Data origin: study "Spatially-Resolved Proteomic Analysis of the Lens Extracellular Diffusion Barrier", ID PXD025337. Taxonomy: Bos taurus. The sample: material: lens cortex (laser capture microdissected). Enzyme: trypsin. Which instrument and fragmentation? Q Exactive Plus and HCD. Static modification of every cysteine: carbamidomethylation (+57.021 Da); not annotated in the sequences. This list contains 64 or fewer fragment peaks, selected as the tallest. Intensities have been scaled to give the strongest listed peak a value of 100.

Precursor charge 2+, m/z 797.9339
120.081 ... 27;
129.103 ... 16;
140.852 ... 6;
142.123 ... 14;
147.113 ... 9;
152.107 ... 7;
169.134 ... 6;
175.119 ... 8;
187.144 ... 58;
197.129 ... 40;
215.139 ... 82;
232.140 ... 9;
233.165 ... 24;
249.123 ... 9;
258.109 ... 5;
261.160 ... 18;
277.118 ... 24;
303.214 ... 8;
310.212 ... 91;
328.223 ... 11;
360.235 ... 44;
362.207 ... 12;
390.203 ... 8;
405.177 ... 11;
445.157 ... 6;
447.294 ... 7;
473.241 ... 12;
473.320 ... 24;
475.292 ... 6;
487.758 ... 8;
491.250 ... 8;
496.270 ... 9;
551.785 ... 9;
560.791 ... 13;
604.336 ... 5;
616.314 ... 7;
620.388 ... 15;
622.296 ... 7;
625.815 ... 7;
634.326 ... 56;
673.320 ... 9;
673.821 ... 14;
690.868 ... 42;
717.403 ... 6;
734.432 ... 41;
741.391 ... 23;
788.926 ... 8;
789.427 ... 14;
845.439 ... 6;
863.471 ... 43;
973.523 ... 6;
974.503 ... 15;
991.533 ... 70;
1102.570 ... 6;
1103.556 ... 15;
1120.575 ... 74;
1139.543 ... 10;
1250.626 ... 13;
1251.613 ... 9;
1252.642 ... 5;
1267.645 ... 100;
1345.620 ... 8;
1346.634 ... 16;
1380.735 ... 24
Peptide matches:
1. LTIFEQENFLGRK, 99%
Modifications: none | Intensity explained: 88% | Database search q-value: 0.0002 | Protein match: Beta-crystallin A4 (CRYBA4, P11842) | Position in protein: 121-133 | Organism: Bos taurus | Observed mass: 1593.853 Da
Fragment matches: y10 = 1267.645; b3-H2O = 310.212; b2 = 215.139; y9 = 1120.575; y8 = 991.533; a2 = 187.144; y10++ = 634.326; y3 = 360.235; y7 = 863.471; y11++ = 690.868; y6 = 734.432; b2-H2O = 197.129; F immonium = 120.081; y4 = 473.320; y11 = 1380.735; int IF-CO = 233.165; int FE = 277.118; y12++ = 741.391; int IF = 261.160; y1-H2O = 129.103; y5 = 620.388; y8-NH3 = 974.503; y9-NH3 = 1103.556; precursor-NH3++ = 789.427; y9++ = 560.791; y10-NH3 = 1250.626; int TIF = 362.207; b3 = 328.223; int FEQ = 405.177; int FE-CO = 249.123; y9-H2O++ = 551.785; y1 = 147.113; y8++ = 496.270; y2 = 303.214; int IFE = 390.203; precursor-H2O++ = 788.926; int TIFE = 491.250; y8-NH3++ = 487.758; y10-NH3++ = 625.815; a4 = 447.294; y6-NH3 = 717.403; y8-H2O = 973.523; y9-H2O = 1102.570; b4 = 475.292; b5 = 604.336; int EQ = 258.109